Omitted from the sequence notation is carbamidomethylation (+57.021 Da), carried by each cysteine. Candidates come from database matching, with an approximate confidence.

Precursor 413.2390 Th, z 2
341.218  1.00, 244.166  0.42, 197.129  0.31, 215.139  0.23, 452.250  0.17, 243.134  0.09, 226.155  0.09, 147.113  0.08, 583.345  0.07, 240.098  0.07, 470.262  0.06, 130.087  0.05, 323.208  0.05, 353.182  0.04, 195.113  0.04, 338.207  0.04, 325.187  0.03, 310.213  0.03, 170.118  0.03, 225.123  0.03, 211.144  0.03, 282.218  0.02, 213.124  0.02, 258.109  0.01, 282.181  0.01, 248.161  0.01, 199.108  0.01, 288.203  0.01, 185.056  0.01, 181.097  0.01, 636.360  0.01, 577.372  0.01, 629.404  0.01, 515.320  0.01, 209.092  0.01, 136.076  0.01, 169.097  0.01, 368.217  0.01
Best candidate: EIIEPPK
Estimated confidence: 0.99
Elemental formula: C38H64N8O12
Calculated monoisotopic mass: 824.4644 Da
Mass error: -1.1 ppm
Share of listed intensity explained: 76%
Cleavages seen: 5 of 6
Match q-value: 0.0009
Peak assignments: y3 (341.22) | y2 (244.17) | a2 (215.14) | y4-H2O (452.25) | b2 (243.13) | y2-H2O (226.16) | y1 (147.11) | y5 (583.35) | y4 (470.26) | y1-NH3 (130.09) | y3-H2O (323.21) | internal PP (195.11) | b3-H2O (338.21) | b2-H2O (225.12)

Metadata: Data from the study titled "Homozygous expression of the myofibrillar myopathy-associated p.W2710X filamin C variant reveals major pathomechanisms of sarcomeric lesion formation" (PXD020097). The sample was prepared from Mus musculus. Conditions of this sample: material: soleus muscle fiber sarcoplasm, laser-microdissected; extract: tryptic digest. Proteins were digested with trypsin. The instrument was Q Exactive.